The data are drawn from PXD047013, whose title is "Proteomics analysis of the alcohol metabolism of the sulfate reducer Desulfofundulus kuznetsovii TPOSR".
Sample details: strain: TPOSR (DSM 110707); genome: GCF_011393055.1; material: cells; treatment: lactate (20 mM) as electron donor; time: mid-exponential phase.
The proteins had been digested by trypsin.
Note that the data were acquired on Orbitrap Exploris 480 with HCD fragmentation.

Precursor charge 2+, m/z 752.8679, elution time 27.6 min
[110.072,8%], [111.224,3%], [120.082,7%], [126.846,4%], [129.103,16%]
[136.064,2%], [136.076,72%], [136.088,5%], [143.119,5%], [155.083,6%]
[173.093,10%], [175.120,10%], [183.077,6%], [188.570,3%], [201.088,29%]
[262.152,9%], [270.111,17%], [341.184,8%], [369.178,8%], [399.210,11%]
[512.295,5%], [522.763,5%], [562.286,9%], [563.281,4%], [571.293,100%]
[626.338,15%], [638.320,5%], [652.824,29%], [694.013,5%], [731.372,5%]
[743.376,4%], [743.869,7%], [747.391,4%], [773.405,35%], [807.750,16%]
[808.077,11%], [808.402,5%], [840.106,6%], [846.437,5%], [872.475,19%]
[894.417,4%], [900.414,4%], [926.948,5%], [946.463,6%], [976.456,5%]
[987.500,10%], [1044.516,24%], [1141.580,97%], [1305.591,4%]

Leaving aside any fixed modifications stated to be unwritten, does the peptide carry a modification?
No, none to report.

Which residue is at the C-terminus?
Arginine, i.e. R.

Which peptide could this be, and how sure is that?
EAYPGDVFNLHSR
Est. probability: 99%

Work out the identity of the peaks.
571.293 -> y(10)++, 1141.580 -> y(10)+, 136.076 -> imm. Y, 773.405 -> y(6)+, 201.088 -> b(2)+, 652.824 -> y(11)++, 1044.516 -> y(9)+, 872.475 -> y(7)+, 270.111 -> int. PGD, 626.338 -> y(5)+, 399.210 -> y(3)+, 173.093 -> a(2)+, 175.120 -> y(1)+, 987.500 -> y(8)+, 262.152 -> y(2)+, 562.286 -> y(10)-H2O++, 110.072 -> imm. H, 369.178 -> int. PGDV, 743.869 -> precursor-H2O++, 120.082 -> imm. F, 183.077 -> b(2)-H2O+, 155.083 -> int. PG, 522.763 -> y(9)++, 512.295 -> y(4)+

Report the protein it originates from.
ATP synthase subunit alpha (atpA, A0A6N7IV09, Desulfofundulus thermobenzoicus), residues 290 to 302; number of other genes with the same peptide: 1.

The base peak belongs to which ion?
The m/z 571.293 peak is y(10)++, meaning the last 10 residues (PGDVFNLHSR), charge 2+.